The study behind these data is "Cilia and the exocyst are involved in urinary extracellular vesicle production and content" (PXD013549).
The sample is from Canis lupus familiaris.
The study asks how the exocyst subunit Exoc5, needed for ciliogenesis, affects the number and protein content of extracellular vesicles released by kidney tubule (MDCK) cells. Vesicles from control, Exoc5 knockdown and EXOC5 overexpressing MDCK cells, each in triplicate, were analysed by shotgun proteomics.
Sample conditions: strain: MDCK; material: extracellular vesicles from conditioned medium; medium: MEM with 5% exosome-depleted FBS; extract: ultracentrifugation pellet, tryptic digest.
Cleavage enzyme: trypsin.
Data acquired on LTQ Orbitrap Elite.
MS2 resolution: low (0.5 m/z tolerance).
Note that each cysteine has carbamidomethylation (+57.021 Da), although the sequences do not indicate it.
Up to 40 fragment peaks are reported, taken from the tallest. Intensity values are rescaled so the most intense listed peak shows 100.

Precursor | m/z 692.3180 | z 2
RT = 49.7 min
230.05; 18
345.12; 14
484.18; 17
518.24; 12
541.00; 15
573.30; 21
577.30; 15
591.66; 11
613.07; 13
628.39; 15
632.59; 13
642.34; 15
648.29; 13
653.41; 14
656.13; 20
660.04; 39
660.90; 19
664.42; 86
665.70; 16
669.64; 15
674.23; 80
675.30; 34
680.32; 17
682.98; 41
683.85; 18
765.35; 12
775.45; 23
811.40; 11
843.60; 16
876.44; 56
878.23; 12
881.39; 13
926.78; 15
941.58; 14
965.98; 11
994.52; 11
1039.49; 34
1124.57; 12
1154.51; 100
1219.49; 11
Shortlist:
1. TQDYTDSPDTLK [near certain]
Chemical formula: C58H90N14O25
Calculated mass: 1382.6202 Da
Precursor mass error: +0.9 ppm
Backbone bonds with an ion: 6 of 11
Protein match: Transmembrane channel-like protein (TMC5, A0A8C0Q0G1)
Protein positions: 32-43
Organism: Canis lupus
Order not fixed by the main ion series: T1-Q2, D6-S7, P8-T10, L11-K12
Annotated peaks:
230.05 → b2
345.12 → b3
573.30 → y5
642.34 → y6-H2O
682.98 → precursor-H2O++
775.45 → y7
811.40 → b7
876.44 → y8
1039.49 → y9
1124.57 → b10
1154.51 → y10
1219.49 → b11-H2O